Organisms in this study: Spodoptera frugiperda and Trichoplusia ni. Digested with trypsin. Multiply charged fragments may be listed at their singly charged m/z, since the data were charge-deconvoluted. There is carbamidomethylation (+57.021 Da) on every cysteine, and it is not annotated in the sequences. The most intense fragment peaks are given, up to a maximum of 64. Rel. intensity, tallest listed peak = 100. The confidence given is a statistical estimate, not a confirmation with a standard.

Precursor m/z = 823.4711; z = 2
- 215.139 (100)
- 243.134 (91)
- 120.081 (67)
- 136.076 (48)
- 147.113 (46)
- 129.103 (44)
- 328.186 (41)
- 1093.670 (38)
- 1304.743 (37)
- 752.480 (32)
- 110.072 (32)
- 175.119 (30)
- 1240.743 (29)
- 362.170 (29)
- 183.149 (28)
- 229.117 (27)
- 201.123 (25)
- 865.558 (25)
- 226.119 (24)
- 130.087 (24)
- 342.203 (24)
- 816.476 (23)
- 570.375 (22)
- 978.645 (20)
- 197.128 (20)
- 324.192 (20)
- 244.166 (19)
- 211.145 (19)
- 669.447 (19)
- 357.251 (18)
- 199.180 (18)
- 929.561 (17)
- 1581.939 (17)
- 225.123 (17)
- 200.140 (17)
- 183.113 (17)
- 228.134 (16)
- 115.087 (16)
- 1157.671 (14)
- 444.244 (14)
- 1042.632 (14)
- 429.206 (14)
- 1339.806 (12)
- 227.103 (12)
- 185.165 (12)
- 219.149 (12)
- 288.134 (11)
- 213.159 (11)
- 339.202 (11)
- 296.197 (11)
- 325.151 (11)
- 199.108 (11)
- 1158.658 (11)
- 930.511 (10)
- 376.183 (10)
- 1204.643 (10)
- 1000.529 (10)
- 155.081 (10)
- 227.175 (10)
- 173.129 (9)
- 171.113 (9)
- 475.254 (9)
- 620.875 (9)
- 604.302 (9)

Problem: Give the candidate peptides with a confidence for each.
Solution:
#1 EIVFDLLM(ox)VGRPIK | 99%

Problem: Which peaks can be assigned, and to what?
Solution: 120.081: Imm-F | 129.103: y1-H2O+ | 130.087: y1-NH3+ | 147.113: y1+ | 215.139: a2+ | 225.123: b2-H2O+ | 243.134: b2+ | 324.192: b3-H2O+ | 342.203: b3+ | 357.251: y3+ | 362.170: internal-VFD | 475.254: internal-IVFD | 570.375: y5+ | 604.302: b5+ | 669.447: y6+ | 752.480: y7-CH4SO+ | 816.476: y7+ | 865.558: y8-CH4SO+ | 929.561: y8+ | 978.645: y9-CH4SO+ | 1093.670: y10-CH4SO+ | 1157.671: y10+ | 1240.743: y11-CH4SO+ | 1304.743: y11+ | 1339.806: y12-CH4SO+

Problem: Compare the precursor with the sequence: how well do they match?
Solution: The mass error is +0.2 ppm, as the calculated m/z is 823.4709.

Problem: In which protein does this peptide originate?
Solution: Protein furry isoform X1 (LOC118261721, A0A9R0EGU3, Spodoptera frugiperda), residues 565 to 578 (shared; other genes: 2).

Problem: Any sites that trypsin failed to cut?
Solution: The peptide contains none.

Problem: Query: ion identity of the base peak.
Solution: The signal at m/z 215.139 corresponds to a2+, namely the first 2 residues (EI), charge 1+, minus CO.